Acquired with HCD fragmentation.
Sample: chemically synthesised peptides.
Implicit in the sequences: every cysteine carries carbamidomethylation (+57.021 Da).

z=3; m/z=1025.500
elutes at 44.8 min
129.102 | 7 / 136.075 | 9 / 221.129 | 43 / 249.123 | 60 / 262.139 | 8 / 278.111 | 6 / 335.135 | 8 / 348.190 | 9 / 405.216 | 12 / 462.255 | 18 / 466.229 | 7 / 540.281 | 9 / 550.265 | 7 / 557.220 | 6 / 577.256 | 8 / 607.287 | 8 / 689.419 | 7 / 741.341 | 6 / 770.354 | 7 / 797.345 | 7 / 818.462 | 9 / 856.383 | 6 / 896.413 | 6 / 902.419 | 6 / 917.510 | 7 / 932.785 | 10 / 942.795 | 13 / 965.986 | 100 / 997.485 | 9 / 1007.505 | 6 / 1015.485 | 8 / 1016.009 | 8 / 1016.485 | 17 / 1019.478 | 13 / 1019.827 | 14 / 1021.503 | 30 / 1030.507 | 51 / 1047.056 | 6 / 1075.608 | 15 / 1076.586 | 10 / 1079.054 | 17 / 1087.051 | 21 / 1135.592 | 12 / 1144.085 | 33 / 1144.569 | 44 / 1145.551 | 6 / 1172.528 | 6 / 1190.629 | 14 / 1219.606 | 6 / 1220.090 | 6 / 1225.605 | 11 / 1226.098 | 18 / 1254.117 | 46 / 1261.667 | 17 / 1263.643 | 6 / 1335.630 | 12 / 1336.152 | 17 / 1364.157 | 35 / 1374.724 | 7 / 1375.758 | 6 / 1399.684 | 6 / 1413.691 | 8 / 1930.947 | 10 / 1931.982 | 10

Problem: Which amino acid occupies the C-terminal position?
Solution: K, that is, lysine.

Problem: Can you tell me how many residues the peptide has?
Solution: Length: 28 residues.

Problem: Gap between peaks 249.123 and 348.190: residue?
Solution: Gap 99.067: valine (V), residue mass 99.068.

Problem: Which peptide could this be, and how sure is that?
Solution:
- TFVGYGYNIEPSDQELADSAVEKVSIDK - 99%

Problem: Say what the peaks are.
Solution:
| m/z | ion |
|---|---|
| 965.986 | y18++ |
| 249.123 | b2 |
| 1030.507 | y19++ |
| 1254.117 | y23++ |
| 221.129 | a2 |
| 1364.157 | y25++ |
| 1144.085 | y21++ |
| 1021.503 | y19-H2O++ |
| 1087.051 | y20++ |
| 1226.098 | y22++ 13C |
| 462.255 | y4 |
| 1261.667 | y12 |
| 1075.608 | y10 |
| 1190.629 | y11 |
| 1019.827 | parent-NH3+++ |
| 942.795 | y26+++ |
| 405.216 | b4 |
| 1335.630 | y24++ |
| 1225.605 | y22++ |
| 1930.947 | y18 |
| 818.462 | y7 |
| 136.075 | imm Y |
| 997.485 | b9-H2O |
| 348.190 | b3 |
| 335.135 | int GYN |
| 262.139 | y2 |
| 1413.691 | y26++ |
| 607.287 | b6-H2O |
| 1015.485 | b9 |
| 550.265 | b5-H2O |
| 129.102 | y1-H2O |
| 770.354 | b7-H2O |
| 689.419 | y6 |
| 902.419 | b8 |
| 557.220 | int PSDQE |